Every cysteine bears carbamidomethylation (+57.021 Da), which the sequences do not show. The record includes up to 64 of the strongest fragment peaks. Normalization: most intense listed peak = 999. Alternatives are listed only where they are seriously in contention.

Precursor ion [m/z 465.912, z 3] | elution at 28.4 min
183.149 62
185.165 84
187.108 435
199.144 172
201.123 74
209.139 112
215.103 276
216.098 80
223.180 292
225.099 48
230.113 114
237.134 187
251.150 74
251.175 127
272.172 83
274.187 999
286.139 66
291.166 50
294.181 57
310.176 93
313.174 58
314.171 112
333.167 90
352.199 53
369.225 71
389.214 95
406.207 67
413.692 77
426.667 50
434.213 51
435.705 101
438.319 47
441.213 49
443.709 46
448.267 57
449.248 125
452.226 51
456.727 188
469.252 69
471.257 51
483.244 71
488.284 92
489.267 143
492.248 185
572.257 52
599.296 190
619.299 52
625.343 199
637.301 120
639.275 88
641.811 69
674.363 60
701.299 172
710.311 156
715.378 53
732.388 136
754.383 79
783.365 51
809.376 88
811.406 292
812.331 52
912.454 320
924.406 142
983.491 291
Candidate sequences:
  VVDVATGEHVDVR: 99%
PTMs: none | Elemental formula: C59H98N18O21 | Calculated mass: 1394.7154 Da | Share of listed intensity explained: 57% | Cleavages seen: 10 of 12 | Protein match: Trafficking protein particle complex II-specific subunit 65 IgD3 domain-containing protein (CTHT_0059970, G0SEW8) | Species: Chaetomium thermophilum
Marked peaks:
* 274.187 = y2
* 389.214 = y3
* 488.284 = y4
* 625.343 = y5
* 313.174 = y5++
* 754.383 = y6
* 811.406 = y7
* 406.207 = y7++
* 912.454 = y8
* 456.727 = y8++
* 983.491 = y9
* 492.248 = y9++
* 599.296 = y11++
* 199.144 = b2
* 314.171 = b3
* 471.257 = y4-NH3
* 483.244 = y9-H2O++
* 187.108 = int VD-CO
* 209.139 = int HV-CO
* 215.103 = int VD
* 230.113 = int ATG
* 237.134 = int HV
* 286.139 = int DVA

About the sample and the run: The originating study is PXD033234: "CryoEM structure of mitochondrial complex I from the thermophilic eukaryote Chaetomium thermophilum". Sample organism: Thermochaetoides thermophila. Sample details: material: purified mitochondrial complex I. The peptides result from digestion with trypsin. Fragment spectra were generated by HCD and measured on Orbitrap Fusion Lumos.